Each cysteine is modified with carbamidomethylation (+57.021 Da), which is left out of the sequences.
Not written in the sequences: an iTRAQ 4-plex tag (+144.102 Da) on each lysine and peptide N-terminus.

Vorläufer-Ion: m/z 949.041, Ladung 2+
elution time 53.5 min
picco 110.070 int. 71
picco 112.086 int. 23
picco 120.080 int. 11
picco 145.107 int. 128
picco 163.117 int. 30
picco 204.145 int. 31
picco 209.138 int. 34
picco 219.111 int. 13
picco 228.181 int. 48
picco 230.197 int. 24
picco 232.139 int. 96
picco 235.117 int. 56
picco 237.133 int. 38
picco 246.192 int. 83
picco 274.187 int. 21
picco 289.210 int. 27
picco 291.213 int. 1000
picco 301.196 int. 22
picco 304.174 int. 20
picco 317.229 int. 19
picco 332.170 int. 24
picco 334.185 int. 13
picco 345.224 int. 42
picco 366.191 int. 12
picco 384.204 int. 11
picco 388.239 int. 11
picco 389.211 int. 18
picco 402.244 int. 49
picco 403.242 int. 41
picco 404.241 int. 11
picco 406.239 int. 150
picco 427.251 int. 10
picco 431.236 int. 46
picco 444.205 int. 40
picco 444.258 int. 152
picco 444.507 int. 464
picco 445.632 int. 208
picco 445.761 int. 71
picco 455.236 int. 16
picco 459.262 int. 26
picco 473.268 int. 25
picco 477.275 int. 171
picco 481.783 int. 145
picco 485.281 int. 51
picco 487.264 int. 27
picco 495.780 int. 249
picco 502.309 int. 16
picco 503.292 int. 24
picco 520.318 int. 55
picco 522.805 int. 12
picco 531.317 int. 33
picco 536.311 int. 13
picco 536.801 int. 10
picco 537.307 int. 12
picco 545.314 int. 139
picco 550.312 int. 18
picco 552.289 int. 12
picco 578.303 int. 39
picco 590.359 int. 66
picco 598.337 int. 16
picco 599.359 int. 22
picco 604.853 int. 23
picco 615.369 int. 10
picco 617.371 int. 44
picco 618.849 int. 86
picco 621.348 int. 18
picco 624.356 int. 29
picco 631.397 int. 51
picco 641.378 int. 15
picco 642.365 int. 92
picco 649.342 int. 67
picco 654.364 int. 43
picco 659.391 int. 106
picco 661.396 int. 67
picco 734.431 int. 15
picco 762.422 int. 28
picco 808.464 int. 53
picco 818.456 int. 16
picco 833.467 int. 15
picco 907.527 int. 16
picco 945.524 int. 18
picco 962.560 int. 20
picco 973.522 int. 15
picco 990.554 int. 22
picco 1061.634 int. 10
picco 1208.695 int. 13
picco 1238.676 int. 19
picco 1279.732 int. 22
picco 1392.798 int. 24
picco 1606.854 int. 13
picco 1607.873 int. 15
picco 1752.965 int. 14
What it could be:
1) SLGTRPPHVFAIADK (0.99)
Modifications: only the fixed ones | Chemical formula: C81[13C]6H141N23[15N]2O22 | Source protein: Unconventional myosin-VI (MYO6, Q9UM54) | Organism: Homo sapiens | Precursor neutral mass: 1896.067 Da | Residues the ladder does not order: none
Annotated peaks: immonium H (110.070), immonium R-NH3 (112.086), immonium F (120.080), tag ion (145.107), a1 (204.145), internal HV-CO (209.138), internal FA (219.111), b1 (232.139), internal PH (235.117), internal HV (237.133), y1-NH3 (274.187), y1 (291.213), a2 (317.229), internal PPH (332.170), internal PHV (334.185), b2 (345.224), internal HVF (384.204), y2-NH3 (389.211), b3 (402.244), y2 (406.239), b7^2 (427.251), internal PPHV (431.236), internal HVFA (455.236), y3-H2O (459.262), y3 (477.275), b4-H2O (485.281), b8-NH3^2 (487.264), b8^2 (495.780), b4 (503.292), b9-H2O^2 (536.311), b9-NH3^2 (536.801), b9-NH3^2 M+1 (537.307), b9^2 (545.314), internal PHVFA (552.289), internal PPHVF (578.303), y4 (590.359), b10^2 (618.849), a5 (631.397), b5-H2O (641.378), b5-NH3 (642.365), internal PPHVFA (649.342), b11^2 (654.364), b5 (659.391), y5 (661.396), y6 (808.464), y7 (907.527), a8 (962.560), b8-NH3 (973.522), b8 (990.554)

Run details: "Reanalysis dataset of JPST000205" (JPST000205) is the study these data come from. The sample was obtained from Homo sapiens. Sample conditions: strain: HCT116; material: cells; health: colorectal cancer; itraq mix: metastatic clone (116, 117) vs non-metastatic parent clone (114, 115). Peptides were generated by digestion with trypsin. Run on LTQ Orbitrap Velos.